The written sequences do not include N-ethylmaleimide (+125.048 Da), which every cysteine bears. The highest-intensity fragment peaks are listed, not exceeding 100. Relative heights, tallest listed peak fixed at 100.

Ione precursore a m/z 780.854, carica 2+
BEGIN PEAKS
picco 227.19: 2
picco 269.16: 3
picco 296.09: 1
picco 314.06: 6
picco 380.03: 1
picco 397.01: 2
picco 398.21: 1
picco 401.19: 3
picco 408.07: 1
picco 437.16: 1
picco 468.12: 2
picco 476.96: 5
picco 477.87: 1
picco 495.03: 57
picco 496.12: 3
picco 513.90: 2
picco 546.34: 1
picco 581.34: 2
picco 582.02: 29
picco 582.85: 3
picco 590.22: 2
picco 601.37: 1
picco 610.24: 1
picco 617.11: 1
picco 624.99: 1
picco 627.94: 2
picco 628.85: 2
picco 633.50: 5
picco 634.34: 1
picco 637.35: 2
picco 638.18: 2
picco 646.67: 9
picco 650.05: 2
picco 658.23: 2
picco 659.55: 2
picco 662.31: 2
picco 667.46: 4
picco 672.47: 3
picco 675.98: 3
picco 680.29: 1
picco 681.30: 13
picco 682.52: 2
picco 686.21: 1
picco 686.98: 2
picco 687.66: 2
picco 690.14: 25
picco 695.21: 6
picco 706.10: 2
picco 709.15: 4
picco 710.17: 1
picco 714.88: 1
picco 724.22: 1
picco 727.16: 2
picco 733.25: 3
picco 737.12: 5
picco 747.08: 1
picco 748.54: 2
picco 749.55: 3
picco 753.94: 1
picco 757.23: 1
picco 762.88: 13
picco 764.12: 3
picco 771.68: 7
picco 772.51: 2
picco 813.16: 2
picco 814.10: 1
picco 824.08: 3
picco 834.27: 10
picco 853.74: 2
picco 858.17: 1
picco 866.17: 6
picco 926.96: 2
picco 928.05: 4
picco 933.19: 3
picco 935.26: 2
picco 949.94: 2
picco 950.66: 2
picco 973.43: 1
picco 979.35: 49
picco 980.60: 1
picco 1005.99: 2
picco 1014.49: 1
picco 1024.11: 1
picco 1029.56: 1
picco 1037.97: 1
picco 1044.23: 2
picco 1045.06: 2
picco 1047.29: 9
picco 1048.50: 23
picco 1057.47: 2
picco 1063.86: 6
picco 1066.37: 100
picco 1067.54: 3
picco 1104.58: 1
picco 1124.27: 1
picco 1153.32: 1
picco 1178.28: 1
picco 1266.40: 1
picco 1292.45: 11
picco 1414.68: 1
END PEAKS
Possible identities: {"WLHGNEELSPESY": 0.99}
Formula: C70H97N17O24; Intensity explained: 66%; Bonds covered: 6 of 12; Observed mass: 1559.693 Da; Stretches of unproven order: W1-E6, P10-E11
Peak identities: 269.16 (y2), 495.03 (y4), 496.12 (y4 M+1), 582.02 (y5), 582.85 (y5 M+1), 646.67 (b11++), 681.30 (b12-H2O++), 690.14 (b12++), 695.21 (y6), 709.15 (a6), 737.12 (b6), 771.68 (prec-H2O++), 824.08 (y7), 866.17 (b7), 979.35 (b8), 1048.50 (b9-H2O), 1066.37 (b9), 1067.54 (b9 M+1), 1292.45 (b11)

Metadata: The digest was prepared with trypsin. Spectra were recorded on Orbitrap Fusion Lumos using CID fragmentation. Expect fragment mass errors of up to 0.5 m/z.